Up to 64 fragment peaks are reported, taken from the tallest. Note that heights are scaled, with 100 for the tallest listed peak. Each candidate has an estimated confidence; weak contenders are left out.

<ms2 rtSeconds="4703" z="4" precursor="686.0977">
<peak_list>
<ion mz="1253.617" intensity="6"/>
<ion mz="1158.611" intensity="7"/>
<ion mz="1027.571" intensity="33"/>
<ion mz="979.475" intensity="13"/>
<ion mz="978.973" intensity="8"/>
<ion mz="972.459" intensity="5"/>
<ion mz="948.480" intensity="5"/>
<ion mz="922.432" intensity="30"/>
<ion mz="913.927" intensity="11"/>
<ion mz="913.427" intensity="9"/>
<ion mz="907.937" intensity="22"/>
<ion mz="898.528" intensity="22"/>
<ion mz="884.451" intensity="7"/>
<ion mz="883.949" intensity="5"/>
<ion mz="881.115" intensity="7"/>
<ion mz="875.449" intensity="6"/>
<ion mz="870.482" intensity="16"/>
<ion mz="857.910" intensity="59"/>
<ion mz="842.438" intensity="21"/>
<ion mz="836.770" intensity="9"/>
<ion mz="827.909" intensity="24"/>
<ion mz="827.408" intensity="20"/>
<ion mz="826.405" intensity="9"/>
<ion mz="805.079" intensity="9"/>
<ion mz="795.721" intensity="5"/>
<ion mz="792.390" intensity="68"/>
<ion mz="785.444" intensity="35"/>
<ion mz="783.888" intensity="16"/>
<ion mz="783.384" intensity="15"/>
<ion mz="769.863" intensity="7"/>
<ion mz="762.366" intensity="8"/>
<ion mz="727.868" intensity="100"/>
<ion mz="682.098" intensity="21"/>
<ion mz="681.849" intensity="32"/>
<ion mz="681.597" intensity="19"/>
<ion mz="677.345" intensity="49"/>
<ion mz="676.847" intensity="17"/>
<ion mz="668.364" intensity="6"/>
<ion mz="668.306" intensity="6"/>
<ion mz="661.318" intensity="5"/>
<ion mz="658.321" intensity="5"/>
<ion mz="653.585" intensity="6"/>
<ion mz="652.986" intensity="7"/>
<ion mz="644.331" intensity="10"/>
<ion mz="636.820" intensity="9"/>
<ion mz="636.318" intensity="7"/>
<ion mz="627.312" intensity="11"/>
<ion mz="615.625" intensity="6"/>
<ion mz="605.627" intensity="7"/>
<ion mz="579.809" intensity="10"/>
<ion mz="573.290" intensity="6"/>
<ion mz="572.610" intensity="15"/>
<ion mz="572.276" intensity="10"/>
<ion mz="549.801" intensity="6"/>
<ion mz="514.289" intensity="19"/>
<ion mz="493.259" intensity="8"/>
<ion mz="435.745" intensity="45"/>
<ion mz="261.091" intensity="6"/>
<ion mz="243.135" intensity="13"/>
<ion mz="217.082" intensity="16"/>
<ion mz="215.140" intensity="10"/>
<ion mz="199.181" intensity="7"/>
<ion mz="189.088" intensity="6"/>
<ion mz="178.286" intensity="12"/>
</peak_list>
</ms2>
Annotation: y7 (870.482); y7^2+ (435.745); y8^2+ +D (493.259); y9^2+ +I (549.801); y12^2+ +N[Ammonia-loss]GT (677.345); y13^2+ +T (727.868); y14^2+ +E (792.390); y15^2+ +M (857.910); y15^3+ (572.276); y16^2+ +E (922.432); y17^2+ +I (978.973); y17^3+ (652.986); y22^3+ (842.438); b2 +TD (217.082); b5 +LDK (573.290); b7 +LV (785.444); b8 +I (898.528); b9 +E (1027.571); b9^2+ (514.289); b10 +M (1158.611); b10^2+ (579.809); b11^2+ +E (644.331); y14-H2O^2+ (783.384); y16-H2O^2+ (913.427); b6-H2O (668.364); a2 (189.088); p-H2O^4+ (681.597); p-NH3^4+ (681.849); internal TI (215.140); internal IE (243.135); internal EM (261.091); y15^3+ M+1 (572.610); p-NH3^4+ M+1 (682.098); y14-H2O^2+ M+1 (783.888); y16-H2O^2+ M+1 (913.927); y17^2+ M+1 (979.475)
Putative IDs:
#1 TDLDKLVIEMETN[Ammonia-loss]GTIDPEEAIRR [tentative]
Observed mass: 2740.362 Da

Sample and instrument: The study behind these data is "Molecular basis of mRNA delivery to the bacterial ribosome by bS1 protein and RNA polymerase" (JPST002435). Organism: Escherichia coli. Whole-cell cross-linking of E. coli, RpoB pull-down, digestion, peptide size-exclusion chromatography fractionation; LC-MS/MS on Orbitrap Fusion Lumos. Recorded for this sample: fraction: peptide SEC fraction 8. Cleaved with trypsin. Fragmentation: HCD; instrument: Orbitrap Fusion Lumos.